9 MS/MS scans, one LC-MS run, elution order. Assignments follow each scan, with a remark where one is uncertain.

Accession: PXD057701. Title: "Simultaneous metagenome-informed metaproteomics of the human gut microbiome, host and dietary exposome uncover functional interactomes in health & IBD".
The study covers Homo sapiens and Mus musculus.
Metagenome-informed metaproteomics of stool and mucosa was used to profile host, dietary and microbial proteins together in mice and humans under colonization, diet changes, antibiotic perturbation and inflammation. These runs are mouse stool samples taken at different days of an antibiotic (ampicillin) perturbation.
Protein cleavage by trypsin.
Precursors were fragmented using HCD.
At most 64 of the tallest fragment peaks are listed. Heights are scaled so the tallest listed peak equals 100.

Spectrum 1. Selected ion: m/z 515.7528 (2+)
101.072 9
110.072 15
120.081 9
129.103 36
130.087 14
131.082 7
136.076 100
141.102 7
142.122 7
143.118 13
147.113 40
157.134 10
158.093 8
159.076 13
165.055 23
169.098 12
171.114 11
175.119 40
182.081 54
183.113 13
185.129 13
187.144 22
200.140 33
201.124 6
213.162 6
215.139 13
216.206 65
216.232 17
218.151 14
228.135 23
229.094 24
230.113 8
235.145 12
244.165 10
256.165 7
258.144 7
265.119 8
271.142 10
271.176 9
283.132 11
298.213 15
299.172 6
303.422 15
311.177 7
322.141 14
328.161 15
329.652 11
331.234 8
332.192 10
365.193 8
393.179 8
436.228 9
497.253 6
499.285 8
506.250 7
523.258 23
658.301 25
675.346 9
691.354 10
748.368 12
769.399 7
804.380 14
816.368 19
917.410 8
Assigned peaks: 101.072 = imm. Q, 110.072 = imm. H, 136.076 = imm. Y, 182.081 = y1, 200.140 = a2, 228.135 = b2, 230.113 = internal AGT, 265.119 = y2-H2O, 283.132 = y2, 322.141 = y3-H2O, 365.193 = b3, 393.179 = y4-H2O, 436.228 = b4, 523.258 = b5, 691.354 = b7, 748.368 = b8
Peptide matches:
1. VQHASPAGTY: confident

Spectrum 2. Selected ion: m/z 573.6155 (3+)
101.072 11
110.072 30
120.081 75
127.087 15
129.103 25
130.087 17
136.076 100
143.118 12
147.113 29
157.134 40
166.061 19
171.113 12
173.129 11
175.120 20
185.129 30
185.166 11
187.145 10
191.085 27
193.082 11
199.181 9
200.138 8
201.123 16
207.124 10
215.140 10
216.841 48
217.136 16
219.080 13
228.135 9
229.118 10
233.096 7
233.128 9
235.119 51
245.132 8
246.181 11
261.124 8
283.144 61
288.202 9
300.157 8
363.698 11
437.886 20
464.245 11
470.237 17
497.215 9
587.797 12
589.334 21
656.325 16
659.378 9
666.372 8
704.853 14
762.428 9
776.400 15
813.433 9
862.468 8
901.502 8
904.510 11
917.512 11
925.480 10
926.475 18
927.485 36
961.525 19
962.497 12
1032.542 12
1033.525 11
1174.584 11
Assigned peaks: 101.072 = imm. Q, 110.072 = imm. H, 120.081 = imm. F, 129.103 = y1-H2O, 130.087 = y1-NH3, 136.076 = imm. Y, 147.113 = y1, 246.181 = y2, 283.144 = a2, 363.698 = y7^2, 437.886 = y12^3, 470.237 = y13^3, 497.215 = internal PHFD, 587.797 = y11^2, 589.334 = y6, 656.325 = y12^2, 704.853 = y13^2, 1174.584 = y11
Peptide matches:
1. YFPHFDVSHGSAQVK: confident

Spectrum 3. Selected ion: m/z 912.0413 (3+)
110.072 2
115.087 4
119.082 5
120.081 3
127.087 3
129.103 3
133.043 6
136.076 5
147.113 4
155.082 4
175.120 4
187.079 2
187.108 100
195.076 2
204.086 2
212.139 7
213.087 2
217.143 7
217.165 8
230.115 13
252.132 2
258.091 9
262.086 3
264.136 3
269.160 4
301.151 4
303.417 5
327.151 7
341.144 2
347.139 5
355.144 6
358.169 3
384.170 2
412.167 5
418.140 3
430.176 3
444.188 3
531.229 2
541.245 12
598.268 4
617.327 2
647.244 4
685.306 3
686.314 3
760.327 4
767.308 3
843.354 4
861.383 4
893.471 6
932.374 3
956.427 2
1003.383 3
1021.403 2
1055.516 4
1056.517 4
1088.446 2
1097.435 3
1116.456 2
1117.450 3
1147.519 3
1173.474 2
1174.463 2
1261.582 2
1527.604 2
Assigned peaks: 110.072 = imm. H, 127.087 = internal GP-CO, 133.043 = imm. C(cam), 136.076 = imm. Y, 155.082 = internal GP, 187.108 = y2, 213.087 = b2-NH3, 230.115 = b2, 252.132 = internal GPP, 258.091 = internal C(cam)P, 262.086 = internal TC(cam), 301.151 = b3, 341.144 = b4-NH3, 347.139 = y3, 355.144 = internal PPC(cam), 358.169 = b4, 412.167 = internal C(cam)GPP, 418.140 = internal AGC(cam)E, 444.188 = y4, 541.245 = y5, 598.268 = y6, 647.244 = b6, 760.327 = b7, 843.354 = b8-H2O, 861.383 = b8, 932.374 = b16^2, 1003.383 = b9-H2O, 1021.403 = b9, 1088.446 = b19-H2O^2, 1097.435 = b19^2
Peptide matches:
1. TQAGC(cam)EITC(cam)PDNSHYELC(cam)GPPC(cam)PA: confident

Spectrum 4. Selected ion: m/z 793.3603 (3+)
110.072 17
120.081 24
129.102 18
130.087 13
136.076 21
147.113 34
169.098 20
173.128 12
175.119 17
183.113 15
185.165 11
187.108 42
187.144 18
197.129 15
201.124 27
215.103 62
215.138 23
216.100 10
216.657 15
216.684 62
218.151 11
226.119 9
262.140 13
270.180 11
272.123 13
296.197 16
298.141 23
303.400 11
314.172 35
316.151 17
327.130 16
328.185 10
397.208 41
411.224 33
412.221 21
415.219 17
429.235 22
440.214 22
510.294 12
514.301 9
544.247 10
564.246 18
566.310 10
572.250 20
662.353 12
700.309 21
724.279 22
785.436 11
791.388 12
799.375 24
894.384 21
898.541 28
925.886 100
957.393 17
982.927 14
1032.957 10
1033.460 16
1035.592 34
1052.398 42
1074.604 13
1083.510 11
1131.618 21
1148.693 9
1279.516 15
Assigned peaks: 110.072 = imm. H, 129.102 = y1-H2O, 130.087 = y1-NH3, 136.076 = imm. Y, 147.113 = y1, 187.108 = a2, 215.103 = b2, 226.119 = y2-H2O, 272.123 = internal PSS, 298.141 = internal DVT-H2O, 314.172 = b3, 316.151 = internal DVT, 397.208 = b4-H2O, 415.219 = b4, 429.235 = internal DVTL, 510.294 = b5-H2O, 572.250 = internal PSSYH, 925.886 = y17^2, 1032.957 = y19^2, 1033.460 = y19^2 iso1, 1052.398 = y9, 1279.516 = y12
Peptide matches:
1. VDVTLPSSYHGAVC(cam)GLC(cam)GNM(ox)D(-h2o)K: unlikely

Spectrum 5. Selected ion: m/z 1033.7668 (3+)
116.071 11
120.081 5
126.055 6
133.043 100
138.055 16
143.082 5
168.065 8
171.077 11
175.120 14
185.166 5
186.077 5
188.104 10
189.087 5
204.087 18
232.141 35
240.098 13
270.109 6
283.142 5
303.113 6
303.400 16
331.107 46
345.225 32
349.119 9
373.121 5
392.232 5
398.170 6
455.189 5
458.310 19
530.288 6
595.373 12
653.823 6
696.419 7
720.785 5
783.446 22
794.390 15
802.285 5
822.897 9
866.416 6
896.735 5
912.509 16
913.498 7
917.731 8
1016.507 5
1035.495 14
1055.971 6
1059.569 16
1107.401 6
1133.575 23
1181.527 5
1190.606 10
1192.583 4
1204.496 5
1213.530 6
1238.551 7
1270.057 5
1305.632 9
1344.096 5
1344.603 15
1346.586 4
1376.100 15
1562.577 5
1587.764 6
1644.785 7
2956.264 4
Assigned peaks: 120.081 = imm. F, 133.043 = imm. C(cam), 171.077 = b2-H2O, 175.120 = y1, 189.087 = b2, 232.141 = y2, 270.109 = internal PN(deam)G, 283.142 = internal PGQ, 331.107 = b3-H2O, 345.225 = y3, 349.119 = b3, 373.121 = internal C(cam)PN(deam), 392.232 = y7^2, 398.170 = internal PGQD, 455.189 = internal ESTH, 458.310 = y4, 530.288 = y9^2, 595.373 = y5, 696.419 = y6, 783.446 = y7, 794.390 = y14^2, 822.897 = y15^2, 866.416 = y16^2, 917.731 = y26^3, 1059.569 = y9, 1190.606 = y10, 1204.496 = y22-NH3^2, 1270.057 = y24^2, 1305.632 = y11, 1344.096 = y26-CH4SO^2, 1376.100 = y26^2, 1587.764 = y14, 1644.785 = y15
Peptide matches:
1. STC(cam)PN(deam)GGPSM(ox)C(cam)MASGPGQDMFESTHIIGR: probable

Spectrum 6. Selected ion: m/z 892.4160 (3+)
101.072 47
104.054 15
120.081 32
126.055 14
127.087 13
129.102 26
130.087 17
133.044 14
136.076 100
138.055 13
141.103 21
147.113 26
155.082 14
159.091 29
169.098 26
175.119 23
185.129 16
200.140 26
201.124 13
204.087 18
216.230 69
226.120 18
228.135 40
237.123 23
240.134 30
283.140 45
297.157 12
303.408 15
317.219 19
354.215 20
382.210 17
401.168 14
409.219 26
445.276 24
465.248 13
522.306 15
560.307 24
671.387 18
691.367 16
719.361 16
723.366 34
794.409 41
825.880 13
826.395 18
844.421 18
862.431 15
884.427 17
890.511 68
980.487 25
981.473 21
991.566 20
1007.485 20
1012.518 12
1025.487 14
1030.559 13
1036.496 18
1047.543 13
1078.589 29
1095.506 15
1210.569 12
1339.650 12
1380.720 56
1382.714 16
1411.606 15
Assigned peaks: 101.072 = imm. Q, 129.102 = y1-H2O, 130.087 = y1-NH3, 136.076 = imm. Y, 147.113 = y1, 159.091 = imm. W, 226.120 = internal PGA, 237.123 = a2, 240.134 = internal PAA, 283.140 = internal GPGA, 297.157 = internal PAAG, 317.219 = y3, 445.276 = y4, 560.307 = y5, 723.366 = y6, 794.409 = y7, 825.880 = y16^2, 844.421 = b9-H2O, 862.431 = b9, 980.487 = y8, 1007.485 = b10-H2O, 1025.487 = b10, 1095.506 = y9, 1411.606 = y13
Peptide matches:
1. TYGPGATTIYPAAGGSDDWAYDQGIK: probable

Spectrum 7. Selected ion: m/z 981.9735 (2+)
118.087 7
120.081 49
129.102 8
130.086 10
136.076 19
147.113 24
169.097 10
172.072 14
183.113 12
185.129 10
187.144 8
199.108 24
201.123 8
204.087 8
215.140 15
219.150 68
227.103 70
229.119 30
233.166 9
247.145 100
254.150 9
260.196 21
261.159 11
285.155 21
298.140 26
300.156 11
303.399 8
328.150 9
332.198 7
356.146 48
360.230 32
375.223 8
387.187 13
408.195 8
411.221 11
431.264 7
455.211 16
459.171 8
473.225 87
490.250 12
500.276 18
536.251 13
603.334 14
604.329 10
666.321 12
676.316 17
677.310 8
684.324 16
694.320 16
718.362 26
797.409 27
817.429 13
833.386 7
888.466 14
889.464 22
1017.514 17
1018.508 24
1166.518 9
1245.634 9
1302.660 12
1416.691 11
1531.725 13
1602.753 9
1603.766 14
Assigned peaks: 118.087 = y1, 120.081 = imm. F, 136.076 = imm. Y, 187.144 = a2, 215.140 = b2, 229.119 = y2-H2O, 254.150 = b3-H2O, 298.140 = internal PAE, 328.150 = internal TPE, 356.146 = internal PEE, 387.187 = internal TGLD, 408.195 = internal PYF, 455.211 = y4-H2O, 473.225 = y4, 500.276 = b5, 536.251 = internal PYFQ, 694.320 = internal PYFQGT, 797.409 = b8
Peptide matches:
1. ITGLDPAEPYFQGTPEEV: probable

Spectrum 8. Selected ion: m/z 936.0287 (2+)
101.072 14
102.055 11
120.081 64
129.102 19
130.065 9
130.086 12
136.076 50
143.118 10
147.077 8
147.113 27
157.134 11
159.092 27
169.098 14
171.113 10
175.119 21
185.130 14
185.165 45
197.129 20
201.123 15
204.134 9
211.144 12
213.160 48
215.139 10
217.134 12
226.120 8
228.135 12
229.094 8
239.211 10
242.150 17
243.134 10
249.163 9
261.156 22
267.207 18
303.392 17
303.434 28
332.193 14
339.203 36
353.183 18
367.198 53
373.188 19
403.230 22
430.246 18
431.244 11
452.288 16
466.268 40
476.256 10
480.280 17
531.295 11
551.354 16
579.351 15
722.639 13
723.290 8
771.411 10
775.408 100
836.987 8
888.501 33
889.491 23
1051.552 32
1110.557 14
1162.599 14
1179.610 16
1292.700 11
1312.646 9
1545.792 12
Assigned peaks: 101.072 = imm. Q, 120.081 = imm. F, 129.102 = y1-H2O, 130.086 = y1-NH3, 136.076 = imm. Y, 147.113 = y1, 185.165 = a2, 204.134 = y2, 211.144 = internal LP, 213.160 = b2, 242.150 = internal LQ, 261.156 = y3, 332.193 = y4, 367.198 = internal ID(-h2o)GV, 373.188 = internal PFQ, 403.230 = y5, 452.288 = a5, 480.280 = b5, 531.295 = y6, 551.354 = a6, 579.351 = b6, 775.408 = y8, 888.501 = y9, 1051.552 = y10, 1162.599 = y11-NH3, 1179.610 = y11, 1292.700 = y12, 1545.792 = y15
Peptide matches:
1. VLID(-h2o)GVLQYLPFQAAGGK: probable

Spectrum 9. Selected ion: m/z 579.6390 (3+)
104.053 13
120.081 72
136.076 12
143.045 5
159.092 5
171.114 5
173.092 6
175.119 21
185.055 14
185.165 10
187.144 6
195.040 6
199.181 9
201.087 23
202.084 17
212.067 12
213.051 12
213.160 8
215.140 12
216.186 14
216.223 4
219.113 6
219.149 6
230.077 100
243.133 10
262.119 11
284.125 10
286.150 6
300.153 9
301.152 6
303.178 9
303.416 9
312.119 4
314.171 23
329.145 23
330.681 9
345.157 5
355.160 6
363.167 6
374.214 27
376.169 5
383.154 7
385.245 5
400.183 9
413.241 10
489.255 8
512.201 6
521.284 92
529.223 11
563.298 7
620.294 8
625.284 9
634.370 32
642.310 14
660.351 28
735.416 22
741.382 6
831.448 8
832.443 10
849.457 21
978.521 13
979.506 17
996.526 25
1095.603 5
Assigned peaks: 104.053 = imm. M, 120.081 = imm. F, 175.119 = y1, 199.181 = a2, 330.681 = y6^2, 489.255 = y4-NH3, 563.298 = y5, 660.351 = y6
Peptide matches:
1. LLPMFLMVMPGMISR with an M+1 precursor: unlikely